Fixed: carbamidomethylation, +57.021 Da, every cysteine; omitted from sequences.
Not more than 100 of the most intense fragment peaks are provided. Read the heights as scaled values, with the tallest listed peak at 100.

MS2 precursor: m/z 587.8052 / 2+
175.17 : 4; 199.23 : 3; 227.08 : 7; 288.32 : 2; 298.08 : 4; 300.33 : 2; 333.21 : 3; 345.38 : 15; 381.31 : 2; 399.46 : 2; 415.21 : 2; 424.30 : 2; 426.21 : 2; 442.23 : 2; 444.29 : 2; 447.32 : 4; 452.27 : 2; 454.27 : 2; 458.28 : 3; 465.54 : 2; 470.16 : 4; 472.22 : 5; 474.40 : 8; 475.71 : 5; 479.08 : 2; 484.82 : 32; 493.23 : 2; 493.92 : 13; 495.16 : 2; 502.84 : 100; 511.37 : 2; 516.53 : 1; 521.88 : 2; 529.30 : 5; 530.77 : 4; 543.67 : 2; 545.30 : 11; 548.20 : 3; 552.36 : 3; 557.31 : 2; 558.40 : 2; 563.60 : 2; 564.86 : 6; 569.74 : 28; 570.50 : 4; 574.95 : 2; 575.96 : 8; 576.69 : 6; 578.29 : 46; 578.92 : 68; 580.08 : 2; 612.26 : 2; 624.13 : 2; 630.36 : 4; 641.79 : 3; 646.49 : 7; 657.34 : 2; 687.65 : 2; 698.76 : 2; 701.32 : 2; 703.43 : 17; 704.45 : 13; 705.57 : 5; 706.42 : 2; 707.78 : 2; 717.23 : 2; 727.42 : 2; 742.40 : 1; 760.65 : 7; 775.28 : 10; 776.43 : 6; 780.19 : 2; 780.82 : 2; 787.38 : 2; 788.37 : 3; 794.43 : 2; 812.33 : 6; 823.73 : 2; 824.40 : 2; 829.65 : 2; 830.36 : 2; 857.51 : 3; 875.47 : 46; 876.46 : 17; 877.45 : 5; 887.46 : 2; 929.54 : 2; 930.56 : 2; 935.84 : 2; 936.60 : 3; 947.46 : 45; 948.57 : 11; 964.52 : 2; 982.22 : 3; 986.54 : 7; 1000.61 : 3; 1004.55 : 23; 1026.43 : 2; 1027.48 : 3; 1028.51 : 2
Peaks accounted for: y1 +R (175.17), y3 +GI (345.38), y4 +L (458.28), y5 +S (545.30), y6 +T (646.49), y7 +G (703.43), y9 +N(deam)G (875.47), y10 +E (1004.55), y10 2+ (502.84), b3 +AVE (300.33), b4 +N(deam) (415.21), b5 +G (472.22), b6 +G (529.30), b7 +T (630.36), b8 +S (717.23), b9 +L (830.36), b11 +GI (1000.61), y9-H2O (857.51), y10-H2O (986.54), y10-H2O 2+ (493.92), b7-H2O (612.26), b9-H2O (812.33), p-H2O 2+ (578.92), y9 M+1 (876.46)
Call: AVEN(deam)GGTSLGIR, firm
Molecular formula: C48H83N15O19 | Intensity explained: 49% | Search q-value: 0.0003 | Observed mass: 1173.596 Da | Order taken from the database: A1-V2, G10-I11

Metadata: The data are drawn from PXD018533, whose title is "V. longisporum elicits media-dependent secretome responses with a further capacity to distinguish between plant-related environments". Taxon: Verticillium longisporum. Supernatant proteins precipitated with TCA/acetone, separated by 12% SDS-PAGE, lanes cut into ten slices, in-gel trypsin digestion; C18 PepMap nano-LC with LTQ Velos Pro MS/MS; Proteome Discoverer Sequest/Mascot search, spectral counting. Recorded for this sample: strain: Vl43; material: culture supernatant (exoproteome); medium: simulated xylem medium; time: 4 days in test medium after 4 days pre-culture. The peptides come from proteins digested with trypsin. Instrument: LTQ Orbitrap Velos, CID. Fragment tolerance: 0.5 m/z.